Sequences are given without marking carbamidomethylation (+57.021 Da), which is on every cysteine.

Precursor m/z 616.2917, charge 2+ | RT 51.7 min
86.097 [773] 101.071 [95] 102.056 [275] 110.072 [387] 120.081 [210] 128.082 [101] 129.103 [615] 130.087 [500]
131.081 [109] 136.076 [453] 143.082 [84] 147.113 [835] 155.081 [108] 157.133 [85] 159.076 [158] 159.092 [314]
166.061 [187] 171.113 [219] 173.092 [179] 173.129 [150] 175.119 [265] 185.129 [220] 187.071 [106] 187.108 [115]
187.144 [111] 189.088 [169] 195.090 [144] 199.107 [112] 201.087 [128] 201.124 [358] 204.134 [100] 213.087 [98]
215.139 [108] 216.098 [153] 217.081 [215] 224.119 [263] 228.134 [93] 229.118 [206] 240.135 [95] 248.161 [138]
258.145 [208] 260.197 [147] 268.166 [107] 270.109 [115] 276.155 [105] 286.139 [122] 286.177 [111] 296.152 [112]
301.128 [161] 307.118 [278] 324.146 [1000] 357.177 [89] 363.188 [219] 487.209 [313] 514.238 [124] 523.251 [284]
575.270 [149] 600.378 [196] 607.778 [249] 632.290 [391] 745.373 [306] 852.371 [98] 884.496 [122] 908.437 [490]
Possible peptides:
- WHYLGPDSEK	high
Formula: C57H78N14O17; Theoretical neutral mass: 1230.5669 Da; Precursor mass error: +1.5 ppm; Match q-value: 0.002; Protein match: Suppressor of aph-1 (sao-1, C6KRN1); Location: 15-24; Observed mass: 1230.569 Da; Order taken from the database: P6-D7
Annotation: 86.097 is imm L/I; 102.056 is imm E; 110.072 is imm H; 129.103 is y1-H2O; 130.087 is y1-NH3; 136.076 is imm Y; 147.113 is y1; 155.081 is int(GP); 159.092 is imm W; 171.113 is int(LG); 189.088 is int(SE-CO); 213.087 is int(PD); 217.081 is int(SE); 258.145 is y2-H2O; 268.166 is int(LGP); 270.109 is int(GPD); 276.155 is y2; 296.152 is a2; 301.128 is int(HY); 324.146 is b2; 363.188 is y3; 487.209 is b3; 523.251 is y9^2; 575.270 is y5; 607.778 is prec-NH3^2; 632.290 is y6; 745.373 is y7; 908.437 is y8

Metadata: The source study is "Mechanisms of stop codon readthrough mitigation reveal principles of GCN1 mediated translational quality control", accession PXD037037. Species in the dataset: Caenorhabditis elegans and Homo sapiens. Proteins were cut into peptides with trypsin. Mass spectrometer: Q Exactive HF. Fragmentation method: HCD.